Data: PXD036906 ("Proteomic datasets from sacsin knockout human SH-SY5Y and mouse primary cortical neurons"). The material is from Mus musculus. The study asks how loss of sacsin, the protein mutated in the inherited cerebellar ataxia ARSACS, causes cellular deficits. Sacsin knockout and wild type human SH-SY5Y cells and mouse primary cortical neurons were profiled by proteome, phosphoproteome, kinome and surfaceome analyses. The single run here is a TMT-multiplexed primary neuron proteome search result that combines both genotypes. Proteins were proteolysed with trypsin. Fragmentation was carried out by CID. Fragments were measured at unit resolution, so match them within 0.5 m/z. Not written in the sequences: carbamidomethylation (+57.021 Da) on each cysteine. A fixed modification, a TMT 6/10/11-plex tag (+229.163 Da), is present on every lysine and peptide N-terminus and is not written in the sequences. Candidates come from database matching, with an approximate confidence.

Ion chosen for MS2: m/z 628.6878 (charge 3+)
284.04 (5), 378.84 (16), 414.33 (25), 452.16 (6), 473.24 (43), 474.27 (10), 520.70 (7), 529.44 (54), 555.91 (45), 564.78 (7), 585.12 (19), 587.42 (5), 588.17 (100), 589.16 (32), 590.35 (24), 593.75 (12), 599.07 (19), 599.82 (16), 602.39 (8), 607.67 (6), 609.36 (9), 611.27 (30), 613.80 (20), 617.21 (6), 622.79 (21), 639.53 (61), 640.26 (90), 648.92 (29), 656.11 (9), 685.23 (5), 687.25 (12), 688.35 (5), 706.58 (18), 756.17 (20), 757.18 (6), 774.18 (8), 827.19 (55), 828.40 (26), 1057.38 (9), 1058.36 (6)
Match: SSPALAAPDASVDPK
How sure: near certain
PTMs: only the fixed ones
Calculated monoisotopic mass: 1883.0406 Da
Precursor mass error: +0.5 ppm
Backbone bonds with an ion: 7 of 14
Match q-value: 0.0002
Source protein: AT-rich interactive domain-containing protein 1B (Arid1b, E9Q4N7)
Residues: 1818-1832
Protein's organism: Mus musculus
Peak assignments: 414.33 -> b7^2, 473.24 -> y2, 474.27 -> y2 iso1, 529.44 -> y8^2, 555.91 -> b10^2, 564.78 -> y9^2, 588.17 -> y3, 589.16 -> y3 iso1, 599.07 -> b11^2, 622.79 -> precursor-H2O^3, 648.92 -> b12^2, 685.23 -> b5, 687.25 -> y4, 688.35 -> y4 iso1, 706.58 -> b13^2, 756.17 -> b6, 774.18 -> y5, 827.19 -> b7, 1057.38 -> y8, 1058.36 -> y8 iso1